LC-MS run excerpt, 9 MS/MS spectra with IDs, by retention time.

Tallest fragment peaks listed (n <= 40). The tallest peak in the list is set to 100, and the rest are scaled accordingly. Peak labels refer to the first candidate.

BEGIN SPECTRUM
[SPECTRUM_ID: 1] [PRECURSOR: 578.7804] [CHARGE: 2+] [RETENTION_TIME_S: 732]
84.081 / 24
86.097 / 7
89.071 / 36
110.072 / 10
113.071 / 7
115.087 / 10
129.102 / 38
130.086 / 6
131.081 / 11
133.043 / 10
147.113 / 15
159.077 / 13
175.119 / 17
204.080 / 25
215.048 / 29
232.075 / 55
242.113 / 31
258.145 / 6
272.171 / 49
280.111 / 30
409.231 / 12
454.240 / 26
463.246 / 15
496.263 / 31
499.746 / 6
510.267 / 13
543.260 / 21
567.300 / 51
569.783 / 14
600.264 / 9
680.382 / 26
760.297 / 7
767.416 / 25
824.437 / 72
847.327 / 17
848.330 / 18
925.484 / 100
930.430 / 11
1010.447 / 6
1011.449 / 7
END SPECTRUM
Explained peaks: y9 at 925.484, y8 at 824.437, b2 at 232.075, y5 at 567.300, y2 at 272.171, y4 at 496.263, y6 at 680.382, y9-H2O++ at 454.240, y7 at 767.416, a2 at 204.080, y10++ at 543.260, y1 at 175.119, y9++ at 463.246, internal TG at 159.077, y3 at 409.231, internal TG-CO at 131.081, C(cam) immonium at 133.043, H immonium at 110.072, L/I immonium at 86.097, internal GSL at 258.145
First choice: AC[Carbamidomethyl]TGSLASHPR
Probability: 99%
Other possibilities: none found
Elemental formula: C46H77N17O16S
Precursor mass error: +0.7 ppm
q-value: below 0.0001
Protein match: ATP-binding cassette sub-family F member 2 (100122186, A0A7M7IVS1)
Observed mass: 1155.546 Da

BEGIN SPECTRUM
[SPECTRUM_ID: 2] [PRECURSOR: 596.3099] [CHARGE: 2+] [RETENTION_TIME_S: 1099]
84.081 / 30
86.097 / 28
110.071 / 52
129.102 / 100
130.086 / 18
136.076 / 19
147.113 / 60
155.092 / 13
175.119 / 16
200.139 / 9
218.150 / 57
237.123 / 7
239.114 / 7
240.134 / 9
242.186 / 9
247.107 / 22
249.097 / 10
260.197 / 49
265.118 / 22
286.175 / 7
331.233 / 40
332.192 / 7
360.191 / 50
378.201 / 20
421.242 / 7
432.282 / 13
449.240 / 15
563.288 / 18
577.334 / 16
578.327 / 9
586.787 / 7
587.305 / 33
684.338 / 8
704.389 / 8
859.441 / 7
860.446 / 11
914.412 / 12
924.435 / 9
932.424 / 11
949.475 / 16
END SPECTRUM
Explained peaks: y1-H2O at 129.102, y1 at 147.113, y2 at 260.197, p-H2O++ at 587.305, K-NH3 immonium at 84.081, L/I immonium at 86.097, y1-NH3 at 130.086, b8-H2O at 914.412, b8 at 932.424, y2-H2O at 242.186, y6 at 704.389
First choice: ETEKETVDLK
Probability: 90%
Other possibilities: none found
Elemental formula: C50H86N12O21
Precursor mass error: +1.8 ppm
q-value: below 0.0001
Observed mass: 1190.605 Da

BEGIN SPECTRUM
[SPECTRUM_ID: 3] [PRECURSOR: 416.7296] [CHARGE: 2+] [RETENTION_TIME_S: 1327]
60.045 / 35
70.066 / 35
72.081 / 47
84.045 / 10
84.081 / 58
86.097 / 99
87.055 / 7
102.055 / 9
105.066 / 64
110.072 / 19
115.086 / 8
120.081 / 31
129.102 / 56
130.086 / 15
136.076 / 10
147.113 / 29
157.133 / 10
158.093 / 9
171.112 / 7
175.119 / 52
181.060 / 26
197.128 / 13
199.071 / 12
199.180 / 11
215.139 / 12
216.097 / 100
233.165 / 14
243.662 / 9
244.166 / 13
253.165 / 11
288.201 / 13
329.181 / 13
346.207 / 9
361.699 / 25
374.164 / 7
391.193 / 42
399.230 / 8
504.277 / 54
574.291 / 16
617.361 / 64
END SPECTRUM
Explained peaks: b2 at 216.097, L/I immonium at 86.097, y5 at 617.361, y4 at 504.277, y1 at 175.119, y3 at 391.193, a1 at 60.045, b3 at 329.181, b2-NH3 at 199.071, E-H2O immonium at 84.045, y1-NH3 at 158.093, E immonium at 102.055, y3-NH3 at 374.164
First choice: SQLISER
Probability: 90%
Other possibilities: none found
Elemental formula: C34H61N11O13
Precursor mass error: -0.5 ppm
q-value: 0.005
Protein match: Presequence protease, mitochondrial (100120144, A0A7M7G4T9)
Observed mass: 831.445 Da

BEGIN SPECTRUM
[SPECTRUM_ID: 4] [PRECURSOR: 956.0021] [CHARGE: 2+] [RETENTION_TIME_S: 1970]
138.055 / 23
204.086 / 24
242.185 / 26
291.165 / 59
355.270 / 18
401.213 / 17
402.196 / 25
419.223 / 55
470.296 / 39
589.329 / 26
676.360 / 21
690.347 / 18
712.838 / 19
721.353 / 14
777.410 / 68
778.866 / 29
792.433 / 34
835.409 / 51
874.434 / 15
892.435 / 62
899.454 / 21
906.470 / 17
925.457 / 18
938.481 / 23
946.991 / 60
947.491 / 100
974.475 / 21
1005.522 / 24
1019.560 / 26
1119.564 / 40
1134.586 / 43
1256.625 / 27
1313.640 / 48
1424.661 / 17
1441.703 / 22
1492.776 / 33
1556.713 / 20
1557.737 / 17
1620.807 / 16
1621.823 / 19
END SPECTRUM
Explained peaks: p-NH3++ at 947.491, y8 at 777.410, y9 at 892.435, p-H2O++ at 946.991, y3 at 291.165, y4 at 419.223, y16++ at 835.409, y13 at 1313.640, b10 at 1134.586, y11 at 1119.564, b4 at 470.296, b7 at 792.433, b14 at 1492.776, y15++ at 778.866, y12 at 1256.625, b9 at 1019.560, y6 at 589.329, b2 at 242.185, y4-NH3 at 402.196, y10 at 1005.522, y14 at 1441.703, y7 at 676.360, y17++ at 899.454, y15 at 1556.713, y14-NH3++ at 712.838, b13++ at 690.347, b3 at 355.270, y14-NH3 at 1424.661, b8 at 906.470, y4-H2O at 401.213, y14++ at 721.353
First choice: LKIDQGHNIDTSGIQGSK
Probability: 99%
Other possibilities: none found
Elemental formula: C80H135N25O29
Precursor mass error: +2.0 ppm
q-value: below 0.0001
Protein match: Ras-related protein Rab-1A (100114465, A0A7M7GC71)
Observed mass: 1909.990 Da

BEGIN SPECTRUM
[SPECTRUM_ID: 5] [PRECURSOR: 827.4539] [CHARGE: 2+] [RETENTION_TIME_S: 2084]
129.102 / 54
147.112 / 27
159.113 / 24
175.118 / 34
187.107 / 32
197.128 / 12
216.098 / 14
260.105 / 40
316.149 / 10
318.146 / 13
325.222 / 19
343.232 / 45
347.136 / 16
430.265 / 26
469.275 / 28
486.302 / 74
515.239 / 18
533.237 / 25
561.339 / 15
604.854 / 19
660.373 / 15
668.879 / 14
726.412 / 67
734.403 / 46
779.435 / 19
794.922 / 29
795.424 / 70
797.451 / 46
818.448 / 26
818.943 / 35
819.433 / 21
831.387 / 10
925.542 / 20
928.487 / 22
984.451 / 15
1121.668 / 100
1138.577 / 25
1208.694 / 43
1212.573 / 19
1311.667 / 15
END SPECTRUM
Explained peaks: y11 at 1121.668, y7 at 726.412, y1-H2O at 129.102, y14++ at 734.403, y8 at 797.451, y3 at 343.232, y12 at 1208.694, internal MQ at 260.105, p-NH3++ at 818.943, b2 at 187.107, y1 at 147.112, p-H2O++ at 818.448, y4 at 430.265, b5 at 533.237, a2 at 159.113, b9 at 928.487, y9 at 925.542, y8-H2O at 779.435, y12++ at 604.854, y3-H2O at 325.222, internal MQS at 347.136, y13-NH3++ at 660.373, b13 at 1311.667, y11++ at 561.339, internal QS at 216.098, y13++ at 668.879, b3 at 318.146, internal PV at 197.128
First choice: SVMQSPVKAPAQSPVK
Probability: 99%
Other possibilities: none found
Elemental formula: C72H124N20O22S
Precursor mass error: +0.8 ppm
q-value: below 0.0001
Protein match: Uncharacterized protein (A0A7M7LJU2)
Observed mass: 1652.893 Da

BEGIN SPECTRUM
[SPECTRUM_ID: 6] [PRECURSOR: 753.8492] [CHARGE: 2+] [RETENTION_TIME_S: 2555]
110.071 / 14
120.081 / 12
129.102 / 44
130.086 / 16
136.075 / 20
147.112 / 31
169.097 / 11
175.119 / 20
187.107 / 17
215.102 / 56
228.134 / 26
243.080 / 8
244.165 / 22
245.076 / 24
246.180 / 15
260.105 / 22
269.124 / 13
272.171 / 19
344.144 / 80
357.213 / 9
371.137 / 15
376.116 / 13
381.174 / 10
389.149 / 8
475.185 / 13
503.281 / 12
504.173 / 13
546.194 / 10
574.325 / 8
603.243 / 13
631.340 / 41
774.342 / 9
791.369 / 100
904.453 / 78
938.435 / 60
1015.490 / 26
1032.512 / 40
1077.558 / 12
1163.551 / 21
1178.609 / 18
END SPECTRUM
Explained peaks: y7 at 791.369, b3 at 344.144, y8 at 904.453, b2 at 215.102, y1-H2O at 129.102, y6 at 631.340, y9 at 1032.512, y1 at 147.112, y9-NH3 at 1015.490, internal DE at 245.076, internal MQ at 260.105, y10 at 1163.551, a2 at 187.107, y1-NH3 at 130.086, y2 at 246.180, internal EMQ-H2O at 371.137, b4 at 475.185, b5 at 603.243, internal DEM at 376.116, internal DEMQ at 504.173, y4 at 503.281, y3-H2O at 357.213, y7-NH3 at 774.342, internal EMQ at 389.149
First choice: VDEMQIC[Carbamidomethyl]GAQEVK
Probability: 99%
Other possibilities: none found
Elemental formula: C61H103N17O23S2
Precursor mass error: -1.0 ppm
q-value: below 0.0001
Protein match: Neuronal membrane glycoprotein M6-b (100122772, A0A7M7G7P9)
Observed mass: 1505.684 Da

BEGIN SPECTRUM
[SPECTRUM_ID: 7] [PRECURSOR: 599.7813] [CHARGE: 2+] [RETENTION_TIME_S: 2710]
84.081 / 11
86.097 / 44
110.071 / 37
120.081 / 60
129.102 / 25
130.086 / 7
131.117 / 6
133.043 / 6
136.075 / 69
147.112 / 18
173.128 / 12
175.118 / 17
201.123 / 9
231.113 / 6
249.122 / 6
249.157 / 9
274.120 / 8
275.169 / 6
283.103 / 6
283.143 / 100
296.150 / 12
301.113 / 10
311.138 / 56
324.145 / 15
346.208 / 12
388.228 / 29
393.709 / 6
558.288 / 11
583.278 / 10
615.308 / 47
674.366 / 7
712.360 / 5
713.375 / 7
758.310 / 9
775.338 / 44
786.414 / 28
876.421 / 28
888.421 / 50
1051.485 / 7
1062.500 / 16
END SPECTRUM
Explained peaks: a2 at 283.143, Y immonium at 136.075, F immonium at 120.081, b2 at 311.138, y8 at 888.421, y6 at 615.308, L/I immonium at 86.097, y7 at 775.338, y1-H2O at 129.102, y1 at 147.112, y3 at 346.208, y5 at 558.288, K-NH3 immonium at 84.081, y7-NH3 at 758.310, internal LC[Carbamidomethyl] at 274.120, y9 at 1051.485, y1-NH3 at 130.086, C(cam) immonium at 133.043, y2 at 275.169
First choice: FYLC[Carbamidomethyl]GPDAQK
Probability: 99%
Other possibilities: none found
Elemental formula: C54H79N13O16S
Precursor mass error: -0.7 ppm
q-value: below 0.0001
Protein match: Sarcosine dehydrogenase (A0A7M7H5V6)
Observed mass: 1197.548 Da

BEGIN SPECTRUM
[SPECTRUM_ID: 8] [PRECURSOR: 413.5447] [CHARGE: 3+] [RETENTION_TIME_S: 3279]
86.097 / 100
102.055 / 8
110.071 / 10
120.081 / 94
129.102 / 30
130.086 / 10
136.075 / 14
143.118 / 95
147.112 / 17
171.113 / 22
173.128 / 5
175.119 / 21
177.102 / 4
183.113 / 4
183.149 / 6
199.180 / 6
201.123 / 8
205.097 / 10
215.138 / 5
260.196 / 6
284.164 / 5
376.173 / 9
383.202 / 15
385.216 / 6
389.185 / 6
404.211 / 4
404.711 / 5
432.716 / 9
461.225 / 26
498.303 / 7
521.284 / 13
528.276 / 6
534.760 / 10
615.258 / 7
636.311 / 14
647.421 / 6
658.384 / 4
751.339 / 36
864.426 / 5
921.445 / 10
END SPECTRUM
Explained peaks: L/I immonium at 86.097, a2 at 143.118, F immonium at 120.081, y6 at 751.339, y8++ at 461.225, b2 at 171.113, y1 at 175.119, y5 at 636.311, y4 at 521.284, internal FG at 205.097, y8 at 921.445, y9++ at 534.760, y6++ at 376.173, y7++ at 432.716, y7 at 864.426, internal FG-CO at 177.102
First choice: GLFGIDDSMKR
Probability: 99%
Other possibilities: none found
Elemental formula: C53H87N15O17S
Precursor mass error: -0.2 ppm
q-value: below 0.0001
Protein match: Vitellogenin domain-containing protein (A0A7M7G6M5)
Observed mass: 1237.612 Da

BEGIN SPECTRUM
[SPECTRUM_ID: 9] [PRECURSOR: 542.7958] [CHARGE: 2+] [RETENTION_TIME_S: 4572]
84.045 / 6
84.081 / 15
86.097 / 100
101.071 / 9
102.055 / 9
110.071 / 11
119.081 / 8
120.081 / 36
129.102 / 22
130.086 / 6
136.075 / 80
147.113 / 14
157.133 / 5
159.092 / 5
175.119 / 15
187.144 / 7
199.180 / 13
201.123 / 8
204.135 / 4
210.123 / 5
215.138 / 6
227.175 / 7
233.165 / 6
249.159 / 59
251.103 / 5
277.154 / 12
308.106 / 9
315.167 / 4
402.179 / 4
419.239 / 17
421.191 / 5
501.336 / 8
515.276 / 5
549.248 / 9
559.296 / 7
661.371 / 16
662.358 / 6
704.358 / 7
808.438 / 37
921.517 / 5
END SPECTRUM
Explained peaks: L/I immonium at 86.097, Y immonium at 136.075, a2 at 249.159, y6 at 808.438, F immonium at 120.081, y1-H2O at 129.102, y5 at 661.371, K-NH3 immonium at 84.081, y1 at 147.113, b2 at 277.154, internal FC[Carbamidomethyl] at 308.106, internal FC[Carbamidomethyl]LQ at 549.248, Q immonium at 101.071, y4 at 501.336, Q-NH3 immonium at 84.045, y1-NH3 at 130.086, internal LFC[Carbamidomethyl] at 421.191, y7 at 921.517, internal C[Carbamidomethyl]LQ at 402.179
First choice: YLFC[Carbamidomethyl]LQIK
Probability: 99%
Other possibilities: none found
Elemental formula: C52H81N11O12S
Precursor mass error: -1.5 ppm
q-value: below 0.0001
Observed mass: 1083.577 Da

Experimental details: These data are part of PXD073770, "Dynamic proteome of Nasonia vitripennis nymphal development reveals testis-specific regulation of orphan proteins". The origin of the sample is Nasonia vitripennis. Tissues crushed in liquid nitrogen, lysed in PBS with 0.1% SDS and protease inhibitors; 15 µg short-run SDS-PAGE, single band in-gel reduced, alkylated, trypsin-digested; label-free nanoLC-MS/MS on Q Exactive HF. Protease for the digest: trypsin. Acquired on Q Exactive HF.